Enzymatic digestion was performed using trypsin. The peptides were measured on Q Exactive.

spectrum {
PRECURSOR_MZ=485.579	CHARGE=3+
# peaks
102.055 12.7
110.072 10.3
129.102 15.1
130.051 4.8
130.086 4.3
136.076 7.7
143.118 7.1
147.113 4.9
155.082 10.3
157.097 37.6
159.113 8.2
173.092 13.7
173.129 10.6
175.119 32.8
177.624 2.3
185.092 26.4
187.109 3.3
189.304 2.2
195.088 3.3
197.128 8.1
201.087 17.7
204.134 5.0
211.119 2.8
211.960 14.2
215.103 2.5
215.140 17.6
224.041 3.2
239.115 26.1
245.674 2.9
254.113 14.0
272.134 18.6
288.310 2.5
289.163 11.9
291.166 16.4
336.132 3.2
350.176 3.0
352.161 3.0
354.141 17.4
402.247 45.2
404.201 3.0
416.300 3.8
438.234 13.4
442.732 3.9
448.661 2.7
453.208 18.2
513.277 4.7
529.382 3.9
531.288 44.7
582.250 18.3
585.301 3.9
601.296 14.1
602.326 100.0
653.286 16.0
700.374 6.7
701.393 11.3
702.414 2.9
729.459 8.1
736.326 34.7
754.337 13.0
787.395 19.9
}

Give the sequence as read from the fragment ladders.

The neutral mass is 1453.715 Da for the 3+ precursor at m/z 485.579.

The y ladder begins at 19.018 (water plus a proton) and is read from the C-terminus:
y1 175.119: +156.101 = R
y2 289.163: +114.044 = N
y3 402.247: +113.084 = L/I
y4 531.288: +129.041 = E
y5 602.326: +71.038 = A
y6 701.393: +99.067 = V
Spacing between the final y ion and MH+: 753.33 = a stretch that the mass alone does not identify

b ions read from the N-terminal end; the starting point is a proton (1.007):
b2 239.115: +238.108 = perhaps H + T (order unknown)
b3 354.141: +115.026 = D
b4 453.208: +99.067 = V
b5 582.250: +129.042 = E
b6 653.286: +71.036 = A
b7 754.337: +101.051 = T

These steps get as far as (238.108 Da)DVEATVAELNR, leaving the gaps open. L stands for leucine or isoleucine, which have the same mass.

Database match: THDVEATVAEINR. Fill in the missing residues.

Gap 238.108 -> TH (238.107)
The whole peptide comes to 1453.716 Da, against 1453.715 measured.

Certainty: almost certain
Identified fragments: y1 175.119, y2 289.163, y3 402.247, y4 531.288, y5 602.326, y6 701.393, b2 239.115, b3 354.141, b4 453.208, b5 582.250, b6 653.286, b7 754.337, y2-NH3 272.134, y4-H2O 513.277, y5-NH3 585.301, b3-H2O 336.132, b7-H2O 736.326, a2 211.119, internal-AT-H2O 155.082, internal-AT 173.092, internal-DV-CO 187.109, internal-EA 201.087, internal-DV 215.103, internal-HDV 352.161, Imm-E 102.055, Imm-H 110.072